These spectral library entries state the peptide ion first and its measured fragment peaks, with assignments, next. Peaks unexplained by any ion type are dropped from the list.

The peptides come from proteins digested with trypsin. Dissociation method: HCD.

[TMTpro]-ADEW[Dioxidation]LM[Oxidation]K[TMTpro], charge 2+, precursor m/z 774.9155
305.214 25 cleaved tag
348.257 12 a1
376.252 19 b1
451.320 38 y1
463.147 3 int(DEW[Dioxidation])
491.279 31 b2
534.357 21 y2-CH4SO
592.327 3 a3
598.355 6 y2
620.321 12 b3
647.441 10 y3-CH4SO
742.916 100 prec-CH4SO 2+
810.396 19 a4
838.389 28 b4
865.513 6 y4-CH4SO
912.481 3 y4-NH3
923.479 14 a5
951.475 24 b5
994.554 9 y5-CH4SO
1034.513 12 b6-CH4SO
1098.513 5 b6
1109.582 9 y6-CH4SO
Assignment confidence: strong